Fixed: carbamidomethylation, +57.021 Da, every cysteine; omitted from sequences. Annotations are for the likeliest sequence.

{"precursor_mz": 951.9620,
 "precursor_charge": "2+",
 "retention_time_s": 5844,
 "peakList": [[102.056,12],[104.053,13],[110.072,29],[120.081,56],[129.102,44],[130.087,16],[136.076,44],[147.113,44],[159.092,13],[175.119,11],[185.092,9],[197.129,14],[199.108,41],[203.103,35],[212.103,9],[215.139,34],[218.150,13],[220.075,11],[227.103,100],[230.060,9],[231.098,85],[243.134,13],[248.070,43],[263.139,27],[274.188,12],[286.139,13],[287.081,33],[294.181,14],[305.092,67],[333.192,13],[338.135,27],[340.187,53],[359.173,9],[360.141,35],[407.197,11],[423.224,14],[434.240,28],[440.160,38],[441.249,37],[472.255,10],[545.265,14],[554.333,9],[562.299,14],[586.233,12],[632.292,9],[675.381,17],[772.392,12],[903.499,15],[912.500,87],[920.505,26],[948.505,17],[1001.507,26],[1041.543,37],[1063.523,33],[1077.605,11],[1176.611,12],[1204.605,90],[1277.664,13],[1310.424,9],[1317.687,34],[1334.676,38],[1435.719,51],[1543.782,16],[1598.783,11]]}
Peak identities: y1 = 147.113 | y2 = 294.181 | y3 = 441.249 | y4 = 554.333 | y7 = 912.500 | y8 = 1041.543 | y9 = 1204.605 | y10 = 1317.687 | y12 = 1543.782 | y12(2+) = 772.392 | b2 = 231.098 | b3 = 360.141 | b5 = 586.233 | y1-H2O = 129.102 | y1-NH3 = 130.087 | a2 = 203.103 | internal PEI = 340.187 | internal PNF = 359.173 | internal PNFI = 472.255 | internal PEIYE = 632.292 | imm(E) = 102.056 | imm(F) = 120.081 | imm(Y) = 136.076
Interpretation: TEEPEIYEPNFIFFK
Confidence: 0.99
Other possibilities: n/a
PTMs: none; Molecular formula: C92H127N17O27; Calculated mass: 1901.9087 Da; Precursor error: +0.4 ppm; Explained intensity: 46%; Backbone bonds with an ion: 10 of 14; Protein match: Splicing factor 3B subunit 2 (SF3B2, Q13435); Protein positions: 373-387; Observed mass: 1901.909 Da; Order taken from the database: T1-E2, P4-E5, P9-F11
Looks chimeric with: CSGYTGTLDCLLQTWK/2 at m/z 951.94, with b2 = 248.070 | b3 = 305.092 | y2 = 333.192 | y3 = 434.240 | y4 = 562.299 | y5 = 675.381 | y8 = 1063.523 | y9 = 1176.611 | y10 = 1277.664 | y11 = 1334.676 | y12 = 1435.719 | y13 = 1598.783

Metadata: The biological material was derived from Homo sapiens. The sample: material: kidney tissue; method: LC-MS/MS, Q Exactive HF. Dissociation method: HCD.